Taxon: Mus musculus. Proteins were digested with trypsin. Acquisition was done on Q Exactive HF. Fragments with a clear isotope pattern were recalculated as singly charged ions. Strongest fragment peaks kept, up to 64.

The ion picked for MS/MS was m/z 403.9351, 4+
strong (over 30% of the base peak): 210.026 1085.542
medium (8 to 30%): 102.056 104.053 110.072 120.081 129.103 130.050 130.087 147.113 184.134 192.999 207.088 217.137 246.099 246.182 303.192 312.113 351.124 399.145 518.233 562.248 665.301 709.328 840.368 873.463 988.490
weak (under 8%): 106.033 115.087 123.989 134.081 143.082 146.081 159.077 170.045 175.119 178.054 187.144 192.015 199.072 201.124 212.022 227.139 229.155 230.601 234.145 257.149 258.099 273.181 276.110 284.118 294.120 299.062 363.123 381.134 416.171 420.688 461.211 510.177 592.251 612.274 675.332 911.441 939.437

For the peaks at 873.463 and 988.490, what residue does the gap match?
Here the gap is 115.027, a match for aspartate (D) with its residue mass of 115.027.

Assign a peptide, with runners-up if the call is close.
HC(cam)TEPDRPNEMVK, probability 99%

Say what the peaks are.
[(102.056, "imm E"), (104.053, "imm M"), (110.072, "imm H"), (129.103, "y1-H2O"), (130.087, "y1-NH3"), (147.113, "y1"), (229.155, "y2-NH3"), (246.182, "y2"), (381.134, "b3-H2O"), (399.145, "b3"), (510.177, "b4-H2O"), (709.328, "int(PDRPNE)"), (873.463, "y7"), (988.490, "y8"), (1085.542, "y9")]

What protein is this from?
RNA-directed DNA polymerase (Q61709), residues 365 to 377.

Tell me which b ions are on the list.
b3.